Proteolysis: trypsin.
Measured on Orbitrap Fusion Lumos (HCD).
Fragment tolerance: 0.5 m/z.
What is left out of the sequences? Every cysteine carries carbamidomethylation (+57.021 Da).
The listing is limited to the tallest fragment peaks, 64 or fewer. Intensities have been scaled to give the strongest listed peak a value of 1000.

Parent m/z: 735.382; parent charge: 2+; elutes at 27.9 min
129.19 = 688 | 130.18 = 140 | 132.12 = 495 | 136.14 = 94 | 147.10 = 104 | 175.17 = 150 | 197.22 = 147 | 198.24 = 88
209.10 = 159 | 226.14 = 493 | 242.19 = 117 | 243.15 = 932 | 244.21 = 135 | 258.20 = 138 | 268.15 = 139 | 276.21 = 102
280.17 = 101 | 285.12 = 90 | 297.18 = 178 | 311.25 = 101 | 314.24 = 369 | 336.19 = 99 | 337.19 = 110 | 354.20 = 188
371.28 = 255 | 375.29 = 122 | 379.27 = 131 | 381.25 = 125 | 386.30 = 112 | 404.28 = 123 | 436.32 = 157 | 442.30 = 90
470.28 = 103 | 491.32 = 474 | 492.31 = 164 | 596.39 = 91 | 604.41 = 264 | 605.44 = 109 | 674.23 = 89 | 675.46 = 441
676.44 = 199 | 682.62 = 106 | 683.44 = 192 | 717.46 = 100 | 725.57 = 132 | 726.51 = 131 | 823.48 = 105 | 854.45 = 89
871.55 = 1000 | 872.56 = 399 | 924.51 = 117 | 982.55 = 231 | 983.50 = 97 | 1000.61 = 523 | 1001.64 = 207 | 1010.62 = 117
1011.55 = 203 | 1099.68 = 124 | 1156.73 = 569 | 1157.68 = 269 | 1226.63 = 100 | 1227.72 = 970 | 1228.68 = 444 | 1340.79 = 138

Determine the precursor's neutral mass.
It is 1468.749 Da, since (m/z − 1.00728) × 2 gives that value.

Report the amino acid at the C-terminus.
That is lysine (K).

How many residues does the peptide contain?
14 residues in total.

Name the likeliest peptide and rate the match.
NQAGVEPVALSQEK [high]

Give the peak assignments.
{"871.55": "y8", "1227.72": "y12", "243.15": "b2", "129.19": "y1-H2O", "1156.73": "y11", "1000.61": "y9", "226.14": "b2-NH3", "491.32": "y4", "1228.68": "y12 13C", "675.46": "y6", "872.56": "y8 13C", "314.24": "b3", "1157.68": "y11 13C", "604.41": "y5", "371.28": "b4", "982.55": "y9-H2O", "1001.64": "y9 13C", "676.44": "y6 13C", "354.20": "b4-NH3", "297.18": "b3-NH3", "492.31": "y4 13C", "436.32": "y8++", "258.20": "y2-H2O", "1099.68": "y10", "404.28": "y3", "386.30": "y3-H2O", "605.44": "y5 13C", "147.10": "y1", "470.28": "b5", "276.21": "y2", "983.50": "y9-H2O 13C", "442.30": "a5"}

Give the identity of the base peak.
The peak at m/z 871.55 is the ion y8, which here means the last 8 residues (PVALSQEK), charge 1+.